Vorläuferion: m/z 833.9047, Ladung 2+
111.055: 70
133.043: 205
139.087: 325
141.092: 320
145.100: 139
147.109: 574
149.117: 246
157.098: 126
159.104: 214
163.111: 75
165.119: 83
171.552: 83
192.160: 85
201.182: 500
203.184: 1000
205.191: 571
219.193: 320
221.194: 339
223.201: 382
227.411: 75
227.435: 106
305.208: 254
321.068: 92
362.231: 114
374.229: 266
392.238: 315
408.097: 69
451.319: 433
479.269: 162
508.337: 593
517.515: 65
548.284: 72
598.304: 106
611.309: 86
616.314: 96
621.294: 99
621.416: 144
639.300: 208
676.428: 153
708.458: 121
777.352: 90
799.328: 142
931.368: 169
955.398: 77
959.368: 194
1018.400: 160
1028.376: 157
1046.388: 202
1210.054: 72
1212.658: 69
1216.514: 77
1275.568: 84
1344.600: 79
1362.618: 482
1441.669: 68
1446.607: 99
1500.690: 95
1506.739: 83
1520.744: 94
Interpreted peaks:
451.319	y1 +K[iTRAQ8plex]
508.337	y2 +G
621.416	y3 +L
708.458	y4 +S
1275.568	y8
392.238	b1 +[iTRAQ8plex]-S
479.269	b2 +S
639.300	b3 +C[Carbamidomethyl]
799.328	b4 +C[Carbamidomethyl]
959.368	b5 +C[Carbamidomethyl]
1046.388	b6 +S
1216.514	b8 +LG
621.294	b3-H2O
1028.376	b6-H2O
611.309	a3
931.368	a5
1018.400	a6
408.097	internal SC[Carbamidomethyl]C[Carbamidomethyl]
133.043	immonium C(cam)
305.208	whole tag
Candidates:
#1 [iTRAQ8plex]-SSC[Carbamidomethyl]C[Carbamidomethyl]C[Carbamidomethyl]SLGK[iTRAQ8plex], confident
Modifications: an iTRAQ 8-plex tag on the N-terminus, carbamidomethylation on C3, carbamidomethylation on C4, carbamidomethylation on C5 and an iTRAQ 8-plex tag on K9
Calculated mass: 1665.8098 Da
Intensity explained: 33%
Taxon: Capra hircus

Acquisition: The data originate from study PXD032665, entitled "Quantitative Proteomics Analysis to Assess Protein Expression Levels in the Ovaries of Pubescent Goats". Sample organism: Capra hircus. The sample: strain: Anhui white goat; material: ovary; itraq mix: prepubertal and pubertal ovaries. The proteins had been digested by trypsin. The peptides were measured on Q Exactive HF.